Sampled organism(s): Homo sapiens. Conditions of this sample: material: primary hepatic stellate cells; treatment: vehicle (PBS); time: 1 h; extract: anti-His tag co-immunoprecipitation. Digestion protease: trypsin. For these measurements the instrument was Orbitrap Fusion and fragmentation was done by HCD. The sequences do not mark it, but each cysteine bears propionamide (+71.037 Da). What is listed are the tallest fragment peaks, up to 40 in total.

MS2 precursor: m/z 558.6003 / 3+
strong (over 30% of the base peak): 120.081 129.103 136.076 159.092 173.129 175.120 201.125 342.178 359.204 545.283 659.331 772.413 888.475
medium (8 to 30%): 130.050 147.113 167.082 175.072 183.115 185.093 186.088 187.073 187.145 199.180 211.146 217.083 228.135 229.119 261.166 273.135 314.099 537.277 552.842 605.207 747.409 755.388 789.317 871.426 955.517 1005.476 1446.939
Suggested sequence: DSEGDTPSLINWPSR
Probability correct: 90%
Error: +5.8 ppm
Matched intensity: 37%
Taxon: Homo sapiens
Neutral mass: 1672.779 Da
Order not shown by the fragments: D1-T6, P7-L9, P13-S14
Ion assignments: imm(W) at 159.092; a2 at 175.072; y1 at 175.120; b3-H2O at 314.099; y3-NH3 at 342.178; y3 at 359.204; y4 at 545.283; b6 at 605.207; y5 at 659.331; y6-NH3 at 755.388; y6 at 772.413